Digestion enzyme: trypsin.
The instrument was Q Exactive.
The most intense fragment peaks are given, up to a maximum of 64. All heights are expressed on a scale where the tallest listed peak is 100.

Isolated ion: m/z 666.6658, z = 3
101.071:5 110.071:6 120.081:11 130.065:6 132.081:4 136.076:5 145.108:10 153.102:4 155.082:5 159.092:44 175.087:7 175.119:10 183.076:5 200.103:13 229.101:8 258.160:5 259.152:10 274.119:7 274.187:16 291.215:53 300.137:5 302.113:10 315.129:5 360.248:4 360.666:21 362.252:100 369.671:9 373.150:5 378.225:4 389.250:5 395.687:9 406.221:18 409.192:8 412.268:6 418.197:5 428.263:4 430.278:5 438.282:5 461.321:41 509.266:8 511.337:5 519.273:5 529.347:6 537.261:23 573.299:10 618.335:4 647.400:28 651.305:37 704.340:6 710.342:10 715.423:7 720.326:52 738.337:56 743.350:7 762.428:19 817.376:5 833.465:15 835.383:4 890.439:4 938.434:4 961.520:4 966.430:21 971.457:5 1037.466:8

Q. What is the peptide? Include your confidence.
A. (itraq4)-NFMNSPMAQADWVAK(itraq4)
Match confidence: 0.99

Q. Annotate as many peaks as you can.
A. 101.071 = Q immonium | 120.081 = F immonium | 145.108 = whole tag | 159.092 = W immonium | 200.103 = int(AQ) | 229.101 = int(PM) | 259.152 = b1 | 274.119 = int(DW-CO) | 274.187 = y1-NH3 | 291.215 = y1 | 300.137 = int(PMA) | 302.113 = int(DW) | 315.129 = int(QAD) | 362.252 = y2 | 373.150 = int(ADW) | 378.225 = a2 | 406.221 = b2 | 461.321 = y3 | 509.266 = a3 | 537.261 = b3 | 573.299 = y9-H2O++ | 647.400 = y4 | 651.305 = b4 | 710.342 = a5 | 720.326 = b5-H2O | 738.337 = b5 | 762.428 = y5 | 817.376 = b6-H2O | 833.465 = y6 | 835.383 = b6 | 938.434 = a7 | 961.520 = y7 | 966.430 = b7 | 1037.466 = b8

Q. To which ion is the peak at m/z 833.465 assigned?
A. The ion observed at m/z 833.465 is y6. It represents the last 6 residues (ADWVAK), charge 1+.